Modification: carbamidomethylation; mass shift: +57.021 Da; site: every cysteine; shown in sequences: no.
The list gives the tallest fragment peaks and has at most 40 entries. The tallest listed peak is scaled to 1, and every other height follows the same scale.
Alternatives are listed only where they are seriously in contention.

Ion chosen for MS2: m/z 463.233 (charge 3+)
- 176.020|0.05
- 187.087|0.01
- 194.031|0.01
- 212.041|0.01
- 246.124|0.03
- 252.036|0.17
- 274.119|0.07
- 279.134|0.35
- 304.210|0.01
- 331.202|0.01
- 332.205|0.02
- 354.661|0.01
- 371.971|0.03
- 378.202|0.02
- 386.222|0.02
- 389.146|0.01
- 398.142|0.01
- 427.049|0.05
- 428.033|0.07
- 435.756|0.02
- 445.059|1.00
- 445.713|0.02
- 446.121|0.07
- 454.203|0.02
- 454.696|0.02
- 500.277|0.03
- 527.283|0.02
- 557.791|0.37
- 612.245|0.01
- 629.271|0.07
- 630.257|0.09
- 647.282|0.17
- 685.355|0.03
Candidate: SWDEVPEEIKR, 0.90
PTMs: none; Molecular formula: C61H94N16O21; Calculated monoisotopic mass: 1386.6779 Da; Species: Staphylococcus aureus; Observed mass: 1386.677 Da; Residues whose order the peaks leave open: S1-W2, P6-R11
Ion assignments:
mz,ion
246.12,a2
274.12,b2
386.22,y6^2
389.15,b3
435.76,y7^2
500.28,y8^2
557.79,y9^2

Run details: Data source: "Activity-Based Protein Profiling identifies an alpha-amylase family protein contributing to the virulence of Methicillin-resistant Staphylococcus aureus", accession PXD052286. Species of origin: Staphylococcus aureus. Live cells labelled with biotinylated probes (2 µM) or DMSO, lysed in RIPA, streptavidin enrichment, on-bead trypsin digestion, C18 cleanup; nanoLC C18 60 min gradient, Orbitrap Exploris 480 DDA Top20; Proteome Discoverer 2.5. The sample: strain: USA300 JE2; material: cells; medium: tryptic soy agar with 100 mM MgCl2; time: 24 h growth; extract: streptavidin enrichment of probe-labelled proteins. Proteins were subjected to digestion with trypsin. Fragmentation was carried out by CID.